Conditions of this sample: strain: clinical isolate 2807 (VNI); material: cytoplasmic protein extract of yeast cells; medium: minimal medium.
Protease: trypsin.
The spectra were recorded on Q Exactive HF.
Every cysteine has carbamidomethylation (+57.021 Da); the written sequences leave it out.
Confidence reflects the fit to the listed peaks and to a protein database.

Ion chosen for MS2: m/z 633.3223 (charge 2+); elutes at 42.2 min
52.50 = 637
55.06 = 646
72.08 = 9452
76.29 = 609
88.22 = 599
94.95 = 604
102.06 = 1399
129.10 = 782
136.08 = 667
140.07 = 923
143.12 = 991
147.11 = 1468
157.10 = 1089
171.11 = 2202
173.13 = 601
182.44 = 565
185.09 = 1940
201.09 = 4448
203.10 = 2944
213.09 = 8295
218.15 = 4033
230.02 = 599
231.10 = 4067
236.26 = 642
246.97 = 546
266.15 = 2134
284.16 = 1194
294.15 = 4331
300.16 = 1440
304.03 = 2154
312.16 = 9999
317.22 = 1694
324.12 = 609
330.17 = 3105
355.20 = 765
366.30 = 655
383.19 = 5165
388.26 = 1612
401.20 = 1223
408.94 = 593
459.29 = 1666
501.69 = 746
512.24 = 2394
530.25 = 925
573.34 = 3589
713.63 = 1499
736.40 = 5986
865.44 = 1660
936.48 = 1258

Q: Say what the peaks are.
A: y_1 147.11; y_2 218.15; y_3 317.22; y_4 388.26; y_5 459.29; y_6 573.34; y_7 736.40; y_8 865.44; y_9 936.48; b_2 231.10; b_3 330.17; b_4 401.20; b_5 530.25; y_1-18 129.10; b_2-18 213.09; b_3-18 312.16; b_4-18 383.19; b_5-18 512.24; a_1 102.06; a_2 203.10; VA-28 internal 143.12; VA internal 171.11; AE internal 201.09; VAE internal 300.16; imm(V) 72.08; imm(Y) 136.08

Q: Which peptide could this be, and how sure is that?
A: ETVAEYNAAVAK (99%)

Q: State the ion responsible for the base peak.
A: At m/z 312.16: b_3-18, corresponding to the first 3 residues (ETV), charge 1+ after loss of water.

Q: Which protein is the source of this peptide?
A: 40S ribosomal protein S6 (CNAG_01152, J9VL75), residues 204 to 215.

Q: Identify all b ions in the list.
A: b2, b3, b4 and b5.

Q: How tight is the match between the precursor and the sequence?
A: The calculated m/z comes out at 633.3222, for an error of +0.1 ppm.